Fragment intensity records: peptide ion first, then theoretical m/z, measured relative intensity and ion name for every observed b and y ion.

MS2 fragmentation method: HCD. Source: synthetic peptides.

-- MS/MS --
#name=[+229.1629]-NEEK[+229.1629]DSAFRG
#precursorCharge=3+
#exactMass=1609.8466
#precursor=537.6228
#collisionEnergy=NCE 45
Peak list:
232.140 <10> = y2; 344.213 <25> = b1; 379.209 <4> = y3; 450.246 <12> = y4; 473.256 <25> = b2; 505.285 <4> = y7²⁺; 537.278 <100> = y5; 537.795 <50> = b5²⁺; 569.806 <6> = y8²⁺; 581.311 <40> = b6²⁺;
602.298 <17> = b3; 616.830 <11> = b7²⁺; 652.305 <11> = y6; 690.364 <7> = b8²⁺

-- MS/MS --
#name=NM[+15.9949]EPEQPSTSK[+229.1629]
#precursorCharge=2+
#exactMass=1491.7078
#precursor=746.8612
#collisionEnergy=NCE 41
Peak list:
262.086 <47> = b2; 376.276 <17> = y1; 391.128 <13> = b3; 463.308 <24> = y2; 564.355 <14> = y3; 651.387 <19> = y4; 748.440 <100> = y5; 876.499 <4> = y6; 1005.541 <3> = y7; 1102.594 <15> = y8

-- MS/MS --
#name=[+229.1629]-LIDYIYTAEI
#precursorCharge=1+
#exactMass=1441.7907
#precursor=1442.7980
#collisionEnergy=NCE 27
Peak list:
343.254 <25> = b1; 456.338 <31> = b2; 571.365 <99> = b3; 734.429 <63> = b4; 847.513 <100> = b5; 1010.576 <47> = b6; 1111.624 <24> = b7; 1182.661 <13> = b8; 1311.703 <16> = b9

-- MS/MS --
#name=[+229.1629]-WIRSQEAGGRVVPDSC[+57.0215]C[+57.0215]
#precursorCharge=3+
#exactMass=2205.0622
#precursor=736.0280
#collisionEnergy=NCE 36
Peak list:
179.048 <100> = y1; 339.079 <58> = y2; 343.221 <21> = b3²⁺; 386.737 <6> = b4²⁺; 416.250 <15> = b1; 426.111 <15> = y3; 450.766 <9> = b5²⁺; 515.288 <33> = b6²⁺; 529.334 <12> = b2; 550.806 <6> = b7²⁺;
579.317 <3> = b8²⁺; 607.828 <3> = b9²⁺; 638.191 <73> = y5; 685.878 <21> = b10²⁺; 737.259 <6> = y6; 784.947 <18> = b12²⁺; 890.986 <33> = b14²⁺; 895.917 <3> = y16²⁺; 934.502 <9> = b15²⁺; 1106.472 <6> = y10;
1177.509 <12> = y11; 1521.642 <3> = y14

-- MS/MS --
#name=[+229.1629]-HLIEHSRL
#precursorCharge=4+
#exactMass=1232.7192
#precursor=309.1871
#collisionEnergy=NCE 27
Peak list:
132.102 <1> = y1; 184.118 <49> = b1²⁺; 240.660 <6> = b2²⁺; 256.651 <29> = y4²⁺; 287.171 <7> = b5³⁺; 288.203 <10> = y2; 289.840 <2> = y7³⁺; 297.202 <5> = b3²⁺; 316.182 <1> = b6³⁺; 321.172 <14> = y5²⁺;
361.724 <6> = b4²⁺; 367.229 <100> = b1; 375.235 <85> = y3; 377.714 <24> = y6²⁺; 430.253 <2> = b5²⁺; 434.256 <7> = y7²⁺; 480.313 <37> = b2; 512.294 <34> = y4; 593.397 <6> = b3; 641.337 <41> = y5;
722.440 <2> = b4; 754.421 <7> = y6

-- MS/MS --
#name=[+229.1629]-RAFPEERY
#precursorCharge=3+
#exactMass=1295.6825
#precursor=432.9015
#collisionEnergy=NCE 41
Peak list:
182.081 <29> = y1; 193.639 <100> = b1²⁺; 229.158 <22> = b2²⁺; 302.692 <49> = b3²⁺; 338.182 <39> = y2; 347.164 <15> = y5²⁺; 351.218 <20> = b4²⁺; 386.271 <12> = b1; 415.740 <68> = b5²⁺; 457.308 <8> = b2;
467.225 <76> = y3; 480.261 <34> = b6²⁺; 596.267 <65> = y4; 604.377 <11> = b3; 693.320 <95> = y5; 830.472 <11> = b5; 840.389 <12> = y6; 911.426 <13> = y7; 959.515 <5> = b6

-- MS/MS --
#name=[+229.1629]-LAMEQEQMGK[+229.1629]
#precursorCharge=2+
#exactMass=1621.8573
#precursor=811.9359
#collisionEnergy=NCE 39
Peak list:
343.254 <92> = b1; 376.276 <45> = y1; 414.291 <100> = b2; 433.297 <66> = y2; 545.332 <47> = b3; 564.338 <46> = y3; 674.374 <56> = b4; 692.396 <38> = y4; 802.433 <36> = b5; 821.439 <24> = y5;
931.476 <34> = b6; 949.497 <22> = y6; 1059.534 <24> = b7; 1078.540 <12> = y7; 1190.575 <6> = b8; 1209.581 <11> = y8; 1247.596 <5> = b9; 1280.618 <17> = y9

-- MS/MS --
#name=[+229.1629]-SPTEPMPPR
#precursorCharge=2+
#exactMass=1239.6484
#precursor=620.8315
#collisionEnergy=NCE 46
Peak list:
175.119 <49> = y1; 272.172 <14> = y2; 317.202 <63> = b1; 369.224 <51> = y3; 414.255 <1> = b2; 500.265 <6> = y4; 515.303 <21> = b3; 597.318 <87> = y5; 644.345 <100> = b4; 726.360 <4> = y6;
741.398 <21> = b5; 827.408 <7> = y7; 872.439 <17> = b6; 924.461 <23> = y8

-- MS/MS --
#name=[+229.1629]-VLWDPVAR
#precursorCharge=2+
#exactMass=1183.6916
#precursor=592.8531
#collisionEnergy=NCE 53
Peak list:
175.119 <100> = y1; 246.156 <16> = y2; 329.239 <60> = b1; 345.224 <3> = y3; 442.277 <52> = y4; 442.323 <13> = b2; 628.402 <3> = b3; 743.429 <15> = b4